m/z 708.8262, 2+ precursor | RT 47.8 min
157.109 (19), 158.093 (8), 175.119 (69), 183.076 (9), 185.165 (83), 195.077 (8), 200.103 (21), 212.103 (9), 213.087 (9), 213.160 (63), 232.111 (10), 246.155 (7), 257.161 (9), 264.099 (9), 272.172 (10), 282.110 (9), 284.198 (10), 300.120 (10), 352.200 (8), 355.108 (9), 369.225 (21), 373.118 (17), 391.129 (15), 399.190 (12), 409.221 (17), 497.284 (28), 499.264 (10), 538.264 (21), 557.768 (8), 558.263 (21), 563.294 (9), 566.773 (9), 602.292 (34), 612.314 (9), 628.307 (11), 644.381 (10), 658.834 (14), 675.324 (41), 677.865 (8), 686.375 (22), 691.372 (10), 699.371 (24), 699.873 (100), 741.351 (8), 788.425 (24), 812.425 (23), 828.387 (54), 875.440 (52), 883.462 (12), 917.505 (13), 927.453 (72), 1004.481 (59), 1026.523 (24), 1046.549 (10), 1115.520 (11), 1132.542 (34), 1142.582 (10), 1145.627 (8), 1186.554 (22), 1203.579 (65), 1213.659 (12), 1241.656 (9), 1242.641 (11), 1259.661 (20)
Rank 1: (ac)-STC(cam)VVSEDQPPR, probability 80%; alternatively another sequence or form, probability 20%
Fragment matches: 157.109 [y1-H2O], 158.093 [y1-NH3], 175.119 [y1], 213.087 [b2-H2O], 272.172 [y2], 352.200 [y3-NH3], 369.225 [y3], 373.118 [b3-H2O], 391.129 [b3], 497.284 [y4], 612.314 [y5], 741.351 [y6], 828.387 [y7], 927.453 [y8], 1026.523 [y9], 1186.554 [y10]

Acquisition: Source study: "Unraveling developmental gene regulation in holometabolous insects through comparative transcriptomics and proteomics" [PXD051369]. Sample: Bombyx mori. Experimental condition: material: whole animal; time: pupa, day 3 post-pupation; stage: pupa. The proteins underwent trypsin digestion. Instrument: Orbitrap Exploris 480, HCD.